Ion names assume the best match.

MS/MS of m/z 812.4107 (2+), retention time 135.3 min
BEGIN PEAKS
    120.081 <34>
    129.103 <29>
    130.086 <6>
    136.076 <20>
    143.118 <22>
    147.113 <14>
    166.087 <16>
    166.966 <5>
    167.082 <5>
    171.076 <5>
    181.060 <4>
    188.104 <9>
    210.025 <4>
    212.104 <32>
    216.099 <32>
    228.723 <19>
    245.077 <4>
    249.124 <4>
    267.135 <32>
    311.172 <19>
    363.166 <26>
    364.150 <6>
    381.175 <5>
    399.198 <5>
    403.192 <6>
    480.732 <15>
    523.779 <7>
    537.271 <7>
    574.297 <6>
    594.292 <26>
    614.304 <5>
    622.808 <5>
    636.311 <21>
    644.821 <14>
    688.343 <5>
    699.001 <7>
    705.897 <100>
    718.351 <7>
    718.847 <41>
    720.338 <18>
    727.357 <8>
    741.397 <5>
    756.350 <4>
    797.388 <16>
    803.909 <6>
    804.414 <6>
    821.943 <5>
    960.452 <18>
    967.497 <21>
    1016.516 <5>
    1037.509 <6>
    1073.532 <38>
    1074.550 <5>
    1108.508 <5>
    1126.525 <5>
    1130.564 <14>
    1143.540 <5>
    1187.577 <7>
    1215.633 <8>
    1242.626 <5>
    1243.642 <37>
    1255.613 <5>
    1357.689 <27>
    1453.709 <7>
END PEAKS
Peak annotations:
120.081  F immonium
136.076  Y immonium
143.118  a2
166.087  y1
249.124  y2-H2O
267.135  y2
311.172  internal PNV
363.166  y3-H2O
364.150  y3-NH3
381.175  y3
718.351  y12-H2O^2
718.847  y12-NH3^2
727.357  y12^2
967.497  b9
1126.525  y9-NH3
1130.564  b10
1143.540  y9
1242.626  y10
1243.642  b11
1357.689  b12
1453.709  y12
Candidate: GLPNVQRSDYLNTF - 0.99
Modifications: none
Bond coverage: 8 of 13
Precursor neutral mass: 1622.807 Da
Order not shown by the fragments: G1-L2, P3-N4, Q6-D9

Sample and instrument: Organism: Mus musculus. Recorded for this sample: material: primary hepatocytes; genotype: liver-specific Cluh knockout. For digestion, trypsin was used. For these measurements the instrument was Q Exactive and fragmentation was done by HCD.